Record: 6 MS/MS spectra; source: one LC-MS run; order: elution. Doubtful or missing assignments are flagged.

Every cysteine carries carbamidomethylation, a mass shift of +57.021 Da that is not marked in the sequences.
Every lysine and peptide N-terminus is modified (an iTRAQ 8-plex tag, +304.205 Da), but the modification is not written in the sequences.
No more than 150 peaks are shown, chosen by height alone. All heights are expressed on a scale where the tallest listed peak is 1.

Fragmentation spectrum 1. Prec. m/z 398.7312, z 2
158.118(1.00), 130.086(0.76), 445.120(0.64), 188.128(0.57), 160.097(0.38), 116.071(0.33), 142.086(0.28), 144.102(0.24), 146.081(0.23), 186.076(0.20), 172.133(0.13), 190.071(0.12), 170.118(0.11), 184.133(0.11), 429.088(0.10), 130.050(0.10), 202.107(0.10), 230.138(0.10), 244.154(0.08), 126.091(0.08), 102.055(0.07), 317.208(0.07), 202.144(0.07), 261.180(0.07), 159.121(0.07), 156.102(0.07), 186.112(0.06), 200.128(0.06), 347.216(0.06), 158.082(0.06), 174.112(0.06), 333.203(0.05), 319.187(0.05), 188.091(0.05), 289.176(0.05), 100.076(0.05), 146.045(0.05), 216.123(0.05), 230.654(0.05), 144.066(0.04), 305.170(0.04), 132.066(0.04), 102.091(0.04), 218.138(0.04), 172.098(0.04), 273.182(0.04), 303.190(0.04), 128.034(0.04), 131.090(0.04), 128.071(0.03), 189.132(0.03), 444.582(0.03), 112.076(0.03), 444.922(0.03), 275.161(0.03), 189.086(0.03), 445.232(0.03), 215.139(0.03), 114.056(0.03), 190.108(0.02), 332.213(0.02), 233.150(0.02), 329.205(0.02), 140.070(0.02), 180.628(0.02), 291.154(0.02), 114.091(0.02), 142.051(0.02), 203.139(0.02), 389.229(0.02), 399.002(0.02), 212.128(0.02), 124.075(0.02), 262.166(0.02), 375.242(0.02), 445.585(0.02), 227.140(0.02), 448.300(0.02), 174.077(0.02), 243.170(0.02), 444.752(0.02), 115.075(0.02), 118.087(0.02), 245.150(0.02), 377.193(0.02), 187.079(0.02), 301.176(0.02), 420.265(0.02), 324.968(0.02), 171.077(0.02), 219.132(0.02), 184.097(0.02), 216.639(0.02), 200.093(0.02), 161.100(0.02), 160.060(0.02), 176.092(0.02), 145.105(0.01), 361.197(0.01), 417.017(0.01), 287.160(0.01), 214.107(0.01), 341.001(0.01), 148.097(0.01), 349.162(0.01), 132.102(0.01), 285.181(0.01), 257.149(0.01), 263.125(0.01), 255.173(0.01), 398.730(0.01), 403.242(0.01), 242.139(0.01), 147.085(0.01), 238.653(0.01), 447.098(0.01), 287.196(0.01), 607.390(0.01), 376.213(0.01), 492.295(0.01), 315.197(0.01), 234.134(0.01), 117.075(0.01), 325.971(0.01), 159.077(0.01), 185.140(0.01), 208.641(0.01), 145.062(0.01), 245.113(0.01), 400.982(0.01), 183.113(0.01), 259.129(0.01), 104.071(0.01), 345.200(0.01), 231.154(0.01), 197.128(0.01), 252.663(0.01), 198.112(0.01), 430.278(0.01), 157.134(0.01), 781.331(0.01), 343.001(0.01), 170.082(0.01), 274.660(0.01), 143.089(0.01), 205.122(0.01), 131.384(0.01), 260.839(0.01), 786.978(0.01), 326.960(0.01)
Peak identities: no ion series assigned
Leading candidate: unassigned

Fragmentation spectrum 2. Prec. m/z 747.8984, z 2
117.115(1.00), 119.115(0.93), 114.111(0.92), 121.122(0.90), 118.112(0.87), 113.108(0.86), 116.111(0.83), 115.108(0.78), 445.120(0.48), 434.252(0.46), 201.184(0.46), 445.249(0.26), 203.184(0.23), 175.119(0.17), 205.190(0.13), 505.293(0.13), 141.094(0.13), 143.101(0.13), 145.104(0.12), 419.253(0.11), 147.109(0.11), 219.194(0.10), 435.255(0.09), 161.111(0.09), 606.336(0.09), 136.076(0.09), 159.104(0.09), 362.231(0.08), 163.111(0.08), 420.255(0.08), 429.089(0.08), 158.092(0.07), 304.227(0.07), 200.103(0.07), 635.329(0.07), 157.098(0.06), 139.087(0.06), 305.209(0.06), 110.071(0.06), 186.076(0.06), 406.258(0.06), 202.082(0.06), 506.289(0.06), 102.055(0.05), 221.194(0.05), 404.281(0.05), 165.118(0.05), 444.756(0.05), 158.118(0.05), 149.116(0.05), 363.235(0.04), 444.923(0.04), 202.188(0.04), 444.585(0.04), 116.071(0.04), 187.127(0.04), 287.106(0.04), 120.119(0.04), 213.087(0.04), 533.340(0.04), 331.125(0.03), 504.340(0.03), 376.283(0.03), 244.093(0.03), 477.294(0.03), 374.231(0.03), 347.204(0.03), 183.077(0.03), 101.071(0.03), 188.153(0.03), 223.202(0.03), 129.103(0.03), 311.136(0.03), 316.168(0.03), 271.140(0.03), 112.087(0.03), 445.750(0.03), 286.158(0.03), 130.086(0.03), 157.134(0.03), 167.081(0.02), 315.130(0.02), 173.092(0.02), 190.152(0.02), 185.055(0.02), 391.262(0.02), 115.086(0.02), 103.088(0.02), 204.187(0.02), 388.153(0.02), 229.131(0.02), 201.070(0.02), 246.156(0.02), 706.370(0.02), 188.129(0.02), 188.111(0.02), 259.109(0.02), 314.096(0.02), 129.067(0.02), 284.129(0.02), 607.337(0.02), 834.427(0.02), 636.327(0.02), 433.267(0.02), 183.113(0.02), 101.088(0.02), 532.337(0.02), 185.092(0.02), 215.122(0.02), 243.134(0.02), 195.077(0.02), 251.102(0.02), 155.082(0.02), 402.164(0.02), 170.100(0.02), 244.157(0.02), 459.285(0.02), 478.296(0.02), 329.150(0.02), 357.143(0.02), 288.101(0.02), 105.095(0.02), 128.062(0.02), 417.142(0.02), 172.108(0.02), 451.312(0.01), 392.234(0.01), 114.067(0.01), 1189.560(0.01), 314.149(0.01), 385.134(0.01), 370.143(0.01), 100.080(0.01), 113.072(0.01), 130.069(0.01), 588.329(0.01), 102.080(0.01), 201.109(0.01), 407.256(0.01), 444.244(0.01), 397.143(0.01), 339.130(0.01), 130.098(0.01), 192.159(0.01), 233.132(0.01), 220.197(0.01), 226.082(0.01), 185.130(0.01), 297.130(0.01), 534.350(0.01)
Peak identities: no ion series assigned
Leading candidate: unknown

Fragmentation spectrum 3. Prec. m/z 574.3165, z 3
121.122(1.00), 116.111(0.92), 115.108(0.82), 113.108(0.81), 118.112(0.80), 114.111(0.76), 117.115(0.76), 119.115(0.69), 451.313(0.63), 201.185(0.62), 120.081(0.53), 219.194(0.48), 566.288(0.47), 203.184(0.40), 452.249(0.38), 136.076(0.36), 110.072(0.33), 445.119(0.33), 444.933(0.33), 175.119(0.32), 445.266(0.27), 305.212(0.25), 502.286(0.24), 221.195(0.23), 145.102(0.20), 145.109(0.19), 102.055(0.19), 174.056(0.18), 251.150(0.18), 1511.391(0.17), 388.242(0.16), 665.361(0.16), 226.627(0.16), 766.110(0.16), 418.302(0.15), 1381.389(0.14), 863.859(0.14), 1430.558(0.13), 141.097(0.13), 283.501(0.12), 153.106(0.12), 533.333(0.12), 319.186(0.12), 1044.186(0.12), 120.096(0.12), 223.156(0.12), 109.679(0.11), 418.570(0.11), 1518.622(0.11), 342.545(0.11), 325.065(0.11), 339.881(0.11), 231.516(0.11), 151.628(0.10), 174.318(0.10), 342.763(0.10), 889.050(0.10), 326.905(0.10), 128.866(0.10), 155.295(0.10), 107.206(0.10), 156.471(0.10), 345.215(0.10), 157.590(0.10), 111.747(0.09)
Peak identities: no ion series assigned
Leading candidate: none found

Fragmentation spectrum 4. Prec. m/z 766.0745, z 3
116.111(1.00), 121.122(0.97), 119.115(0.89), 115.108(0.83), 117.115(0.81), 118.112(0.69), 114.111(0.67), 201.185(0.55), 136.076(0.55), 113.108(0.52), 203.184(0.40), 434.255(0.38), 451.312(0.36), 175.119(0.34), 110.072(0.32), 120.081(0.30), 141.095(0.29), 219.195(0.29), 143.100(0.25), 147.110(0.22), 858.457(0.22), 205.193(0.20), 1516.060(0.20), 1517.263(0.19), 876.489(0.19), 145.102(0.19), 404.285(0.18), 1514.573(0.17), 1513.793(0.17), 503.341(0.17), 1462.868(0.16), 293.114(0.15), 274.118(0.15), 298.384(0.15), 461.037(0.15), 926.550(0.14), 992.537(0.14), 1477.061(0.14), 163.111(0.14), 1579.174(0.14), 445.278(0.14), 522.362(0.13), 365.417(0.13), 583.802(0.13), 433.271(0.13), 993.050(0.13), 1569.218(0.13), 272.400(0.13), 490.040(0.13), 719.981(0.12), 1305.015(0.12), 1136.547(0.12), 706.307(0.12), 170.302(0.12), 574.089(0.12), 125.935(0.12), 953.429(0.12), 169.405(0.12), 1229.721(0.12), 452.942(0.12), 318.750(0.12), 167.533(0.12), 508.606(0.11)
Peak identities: no ion series assigned
Leading candidate: not identified

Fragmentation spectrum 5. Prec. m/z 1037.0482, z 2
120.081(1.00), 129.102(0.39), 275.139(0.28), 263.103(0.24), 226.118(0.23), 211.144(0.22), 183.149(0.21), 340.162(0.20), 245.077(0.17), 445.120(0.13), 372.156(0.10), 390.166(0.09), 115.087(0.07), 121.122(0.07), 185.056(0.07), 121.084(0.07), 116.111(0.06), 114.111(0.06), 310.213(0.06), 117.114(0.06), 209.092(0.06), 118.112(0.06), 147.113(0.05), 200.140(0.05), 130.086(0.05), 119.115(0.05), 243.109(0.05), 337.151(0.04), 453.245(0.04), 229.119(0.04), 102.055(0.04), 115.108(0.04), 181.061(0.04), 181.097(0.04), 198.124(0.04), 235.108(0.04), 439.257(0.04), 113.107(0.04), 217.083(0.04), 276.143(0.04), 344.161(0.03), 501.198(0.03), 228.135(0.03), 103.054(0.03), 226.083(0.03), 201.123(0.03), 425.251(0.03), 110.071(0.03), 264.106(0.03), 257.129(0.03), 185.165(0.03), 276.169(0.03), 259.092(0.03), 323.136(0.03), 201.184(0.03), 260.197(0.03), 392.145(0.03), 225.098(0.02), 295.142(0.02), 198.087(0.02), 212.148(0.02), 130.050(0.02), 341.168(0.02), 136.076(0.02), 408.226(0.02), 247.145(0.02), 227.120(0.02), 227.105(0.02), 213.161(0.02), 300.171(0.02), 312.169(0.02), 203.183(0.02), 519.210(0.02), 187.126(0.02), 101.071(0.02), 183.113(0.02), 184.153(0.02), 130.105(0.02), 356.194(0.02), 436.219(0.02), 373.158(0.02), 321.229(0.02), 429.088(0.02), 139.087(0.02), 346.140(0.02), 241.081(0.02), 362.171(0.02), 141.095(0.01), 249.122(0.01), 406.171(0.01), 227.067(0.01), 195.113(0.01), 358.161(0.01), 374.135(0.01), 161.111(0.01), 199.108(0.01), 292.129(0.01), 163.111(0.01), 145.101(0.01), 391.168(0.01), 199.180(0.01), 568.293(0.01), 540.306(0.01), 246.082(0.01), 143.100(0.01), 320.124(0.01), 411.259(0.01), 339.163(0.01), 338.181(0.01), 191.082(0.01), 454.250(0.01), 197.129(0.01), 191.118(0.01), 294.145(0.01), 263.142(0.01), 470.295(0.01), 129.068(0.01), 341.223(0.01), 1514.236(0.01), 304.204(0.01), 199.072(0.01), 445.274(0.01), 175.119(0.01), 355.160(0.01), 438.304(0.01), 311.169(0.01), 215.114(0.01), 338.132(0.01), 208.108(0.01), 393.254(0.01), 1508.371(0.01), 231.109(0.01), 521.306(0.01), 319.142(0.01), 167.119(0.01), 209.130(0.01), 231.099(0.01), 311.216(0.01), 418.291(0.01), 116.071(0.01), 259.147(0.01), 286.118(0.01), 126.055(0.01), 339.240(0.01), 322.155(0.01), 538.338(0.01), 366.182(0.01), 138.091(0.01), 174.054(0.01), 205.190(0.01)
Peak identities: no ion series assigned
Leading candidate: unknown

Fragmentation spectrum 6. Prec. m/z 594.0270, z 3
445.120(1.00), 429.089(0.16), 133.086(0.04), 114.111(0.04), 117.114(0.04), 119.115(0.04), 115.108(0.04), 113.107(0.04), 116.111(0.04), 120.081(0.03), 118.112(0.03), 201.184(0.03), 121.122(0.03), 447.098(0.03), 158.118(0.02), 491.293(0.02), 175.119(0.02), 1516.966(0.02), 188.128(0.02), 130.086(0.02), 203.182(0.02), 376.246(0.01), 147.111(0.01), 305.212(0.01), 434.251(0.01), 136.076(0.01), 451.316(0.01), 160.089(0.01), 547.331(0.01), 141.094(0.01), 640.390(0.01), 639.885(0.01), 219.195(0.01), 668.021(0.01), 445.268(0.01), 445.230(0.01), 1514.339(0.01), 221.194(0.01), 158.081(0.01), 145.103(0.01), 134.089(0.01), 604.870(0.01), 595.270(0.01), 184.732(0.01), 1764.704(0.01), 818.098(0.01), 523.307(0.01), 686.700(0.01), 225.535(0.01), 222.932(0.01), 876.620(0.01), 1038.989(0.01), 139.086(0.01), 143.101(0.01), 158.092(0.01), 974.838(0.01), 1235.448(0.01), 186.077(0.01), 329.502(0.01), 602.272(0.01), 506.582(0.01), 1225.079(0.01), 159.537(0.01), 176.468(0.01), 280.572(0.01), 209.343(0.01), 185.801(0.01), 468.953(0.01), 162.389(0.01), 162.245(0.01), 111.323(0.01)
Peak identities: no ion series assigned
Leading candidate: no peptide assigned

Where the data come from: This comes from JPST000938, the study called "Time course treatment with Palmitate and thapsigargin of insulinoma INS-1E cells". The sample was sourced from Rattus rattus. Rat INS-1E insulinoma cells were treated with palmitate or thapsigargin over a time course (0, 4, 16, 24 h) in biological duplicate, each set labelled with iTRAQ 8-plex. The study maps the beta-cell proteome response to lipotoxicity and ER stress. The protein sample was treated with trypsin for digestion. The peptide ions were fragmented by HCD; the mass spectrometer was LTQ Orbitrap Velos.